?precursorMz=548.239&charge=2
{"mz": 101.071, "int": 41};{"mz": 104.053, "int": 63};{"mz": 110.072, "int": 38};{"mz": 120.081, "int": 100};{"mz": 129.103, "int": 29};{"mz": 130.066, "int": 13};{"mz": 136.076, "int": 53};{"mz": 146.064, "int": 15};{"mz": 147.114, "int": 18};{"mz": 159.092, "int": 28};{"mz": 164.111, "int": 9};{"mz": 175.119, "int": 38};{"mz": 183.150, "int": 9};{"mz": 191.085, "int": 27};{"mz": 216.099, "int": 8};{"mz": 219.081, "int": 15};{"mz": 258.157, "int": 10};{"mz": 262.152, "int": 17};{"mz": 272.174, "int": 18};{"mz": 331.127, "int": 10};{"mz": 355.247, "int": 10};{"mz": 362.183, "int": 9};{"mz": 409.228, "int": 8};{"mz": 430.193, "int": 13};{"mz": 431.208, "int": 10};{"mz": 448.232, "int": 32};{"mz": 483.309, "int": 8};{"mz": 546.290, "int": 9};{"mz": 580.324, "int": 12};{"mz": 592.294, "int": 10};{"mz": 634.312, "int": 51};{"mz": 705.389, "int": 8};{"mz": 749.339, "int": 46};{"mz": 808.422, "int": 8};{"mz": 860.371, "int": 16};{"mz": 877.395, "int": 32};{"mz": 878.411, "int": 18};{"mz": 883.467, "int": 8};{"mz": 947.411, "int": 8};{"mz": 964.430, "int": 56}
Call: MSQDWWSR
Est. probability: 99%
Modifications: none
Monoisotopic mass: 1094.4604 Da
Matched intensity: 55%
Bonds covered: 7 of 7
Protein: Medium-chain fatty acid ethyl ester synthase/esterase 2 (EHT1, P38295)
Residues: 285-292
Stretches of unproven order: none
Interpreted peaks: 101.071 (imm. Q); 104.053 (imm. M); 159.092 (imm. W); 175.119 (y1); 191.085 (a2); 216.099 (internal-SQ); 219.081 (b2); 262.152 (y2); 331.127 (internal-SQD); 430.193 (y6-H2O++); 431.208 (y3-NH3); 448.232 (y3); 634.312 (y4); 749.339 (y5); 860.371 (y6-NH3); 877.395 (y6); 947.411 (y7-NH3); 964.430 (y7)

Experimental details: The sample was obtained from Saccharomyces cerevisiae. Sample details: material: mitochondria; genotype: fmp40 deletion; method: Orbitrap Exploris 480, DDA positive mode. The digest was prepared with trypsin. Peptides were fragmented with HCD.